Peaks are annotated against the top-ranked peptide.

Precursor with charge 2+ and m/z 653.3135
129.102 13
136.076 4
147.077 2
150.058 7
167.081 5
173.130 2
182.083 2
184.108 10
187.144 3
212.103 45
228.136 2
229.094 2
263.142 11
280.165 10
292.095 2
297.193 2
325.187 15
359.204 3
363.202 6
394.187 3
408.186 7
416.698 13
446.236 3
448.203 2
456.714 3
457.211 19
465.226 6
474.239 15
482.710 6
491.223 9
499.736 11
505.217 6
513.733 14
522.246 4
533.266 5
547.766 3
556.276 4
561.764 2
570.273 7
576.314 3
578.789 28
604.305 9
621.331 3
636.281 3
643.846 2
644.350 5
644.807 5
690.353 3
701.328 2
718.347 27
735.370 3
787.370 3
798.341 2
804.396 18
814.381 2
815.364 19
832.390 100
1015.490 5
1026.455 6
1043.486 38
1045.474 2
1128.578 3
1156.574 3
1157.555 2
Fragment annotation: 150.058 = y1; 184.108 = int NP-28; 212.103 = int NP; 228.136 = int NL; 229.094 = int NN; 263.142 = y2; 325.187 = int PNL; 359.204 = b3; 408.186 = b8-17(2+); 416.698 = b8(2+); 446.236 = b4; 456.714 = b9-17(2+); 457.211 = y4-17; 465.226 = b9(2+); 474.239 = y4; 513.733 = b10-17(2+); 522.246 = b10(2+); 533.266 = b5; 570.273 = b11-17(2+); 576.314 = a6; 578.789 = b11(2+); 604.305 = b6; 690.353 = a7; 701.328 = b7-17; 718.347 = b7; 804.396 = a8; 814.381 = b8-18; 815.364 = b8-17; 832.390 = b8; 1015.490 = a10; 1026.455 = b10-17; 1043.486 = b10; 1128.578 = a11; 1156.574 = b11
Proposed sequence: RTTSSANNPNLM, 99%
Elemental formula: C51H88N18O20S
Calculated monoisotopic mass: 1304.6143 Da
Intensity explained: 78%
Bond coverage: 9 of 11
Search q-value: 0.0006
Peptide ends: one end was not made by the enzyme
Residues whose order the peaks leave open: R1-T3

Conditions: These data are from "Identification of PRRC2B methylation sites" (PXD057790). organism=Homo sapiens. Experimental condition: strain: HEK 293T; extract: chymotrypsin digest. The protease used was chymotrypsin. Acquisition details: instrument Q Exactive, fragmentation HCD.